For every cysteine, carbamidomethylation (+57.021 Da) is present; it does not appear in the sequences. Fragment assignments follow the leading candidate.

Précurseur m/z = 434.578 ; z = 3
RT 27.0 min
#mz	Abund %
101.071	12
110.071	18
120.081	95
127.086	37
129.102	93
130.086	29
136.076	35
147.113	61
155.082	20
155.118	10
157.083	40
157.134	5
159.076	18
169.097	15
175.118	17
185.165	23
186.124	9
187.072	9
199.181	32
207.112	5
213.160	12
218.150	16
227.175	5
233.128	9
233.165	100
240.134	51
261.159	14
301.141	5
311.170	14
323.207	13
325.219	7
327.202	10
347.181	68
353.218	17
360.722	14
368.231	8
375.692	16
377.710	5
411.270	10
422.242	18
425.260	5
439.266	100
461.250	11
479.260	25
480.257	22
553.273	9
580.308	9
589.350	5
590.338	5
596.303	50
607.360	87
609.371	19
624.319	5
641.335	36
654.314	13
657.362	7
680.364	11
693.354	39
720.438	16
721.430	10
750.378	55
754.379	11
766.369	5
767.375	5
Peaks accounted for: 101.071 Imm-Q, 129.102 y_1-H2O+, 130.086 y_1-NH3+, 136.076 Imm-Y, 147.113 y_1+, 218.150 y_2+, 240.134 internal APA, 311.170 internal APAA, 347.181 y_6++, 353.218 internal PAAI, 368.231 b_4+, 375.692 y_7++, 411.270 a_5+, 422.242 b_5-NH3+, 439.266 b_5+, 596.303 y_5+, 609.371 b_7+, 693.354 y_6+, 750.378 y_7+
Possible sequences: {"KAPAAIGPYSQAK": "secure, 99%"}
Mods: none
Formula: C59H96N16O17
Theoretical neutral mass: 1300.7139 Da
Share of listed intensity explained: 46%
Bonds covered: 7 of 12
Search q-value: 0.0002
Measured neutral mass: 1300.712 Da
Order not shown by the fragments: K1-A4, Y9-Q11

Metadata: Proteins were cut into peptides with trypsin.